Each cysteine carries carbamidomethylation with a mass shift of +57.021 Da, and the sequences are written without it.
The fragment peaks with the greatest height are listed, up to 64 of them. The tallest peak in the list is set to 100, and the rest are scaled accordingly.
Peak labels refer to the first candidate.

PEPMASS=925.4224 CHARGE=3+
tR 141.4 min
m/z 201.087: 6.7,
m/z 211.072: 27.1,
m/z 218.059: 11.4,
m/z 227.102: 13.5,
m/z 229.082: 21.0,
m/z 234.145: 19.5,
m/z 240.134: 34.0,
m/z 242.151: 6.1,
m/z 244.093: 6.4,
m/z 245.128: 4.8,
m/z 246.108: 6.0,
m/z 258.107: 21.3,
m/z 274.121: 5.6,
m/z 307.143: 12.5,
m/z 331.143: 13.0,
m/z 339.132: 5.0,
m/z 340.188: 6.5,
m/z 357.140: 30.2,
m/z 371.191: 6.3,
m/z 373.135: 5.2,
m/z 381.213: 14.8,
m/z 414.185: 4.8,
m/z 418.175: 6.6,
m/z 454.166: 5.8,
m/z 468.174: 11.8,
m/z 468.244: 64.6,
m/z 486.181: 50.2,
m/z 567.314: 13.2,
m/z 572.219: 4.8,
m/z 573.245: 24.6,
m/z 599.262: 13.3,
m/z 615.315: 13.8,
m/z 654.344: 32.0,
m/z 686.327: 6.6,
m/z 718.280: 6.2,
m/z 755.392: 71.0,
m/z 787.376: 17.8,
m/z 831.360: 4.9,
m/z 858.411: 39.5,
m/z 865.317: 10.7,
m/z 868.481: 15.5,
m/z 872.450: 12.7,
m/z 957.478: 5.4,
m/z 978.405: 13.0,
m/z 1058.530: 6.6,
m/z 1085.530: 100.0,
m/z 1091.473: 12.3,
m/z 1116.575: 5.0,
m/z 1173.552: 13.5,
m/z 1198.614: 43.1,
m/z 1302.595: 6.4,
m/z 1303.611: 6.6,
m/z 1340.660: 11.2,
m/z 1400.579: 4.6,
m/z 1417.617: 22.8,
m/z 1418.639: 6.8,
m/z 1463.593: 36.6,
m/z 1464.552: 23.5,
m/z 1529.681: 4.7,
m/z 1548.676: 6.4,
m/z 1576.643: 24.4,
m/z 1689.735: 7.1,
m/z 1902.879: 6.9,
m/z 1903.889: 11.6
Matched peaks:
ion	m/z
y2 +SK	234.145
y3 +F	381.213
y4 +S	468.244
y5 +V	567.314
y6 +S	654.344
y7 +T	755.392
y8 +I	868.481
y10 +CG	1085.530
y11 +I	1198.614
b2 +(ac)-AD	229.082
b3 +Q	357.140
b4 +E	486.181
b5 +L	599.262
b13	1576.643
b14 +I	1689.735
b2-18	211.072
b3-18	339.132
b4-18	468.174
a2	201.087
int. CG	218.059
int. DQ	244.093
int. QE	258.107
int. IC	274.121
int. ICG	331.143
int. QEL	371.191
int. DQE	373.135
int. SHDN	454.166
Candidates:
#1 (ac)-ADQELM(ox)TYSHDNIICGITSVSFSK	moderate
#2 (ac)-ADQELMTYSH(ox)DNIICGITSVSFSK	very weak
Positional isomers that this scan does not fully resolve.
Observed mass: 2773.245 Da

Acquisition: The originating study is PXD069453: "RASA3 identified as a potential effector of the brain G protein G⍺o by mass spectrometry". The sample is from Mus musculus. Sample conditions: material: whole brain lysate immunoprecipitate; treatment: anti-Gαo IP, GDP; dose: 100 µM nucleotide; extract: gel plug in-gel tryptic digest. The peptides result from digestion with trypsin. The spectra come from Q Exactive Plus, and fragmentation was by HCD.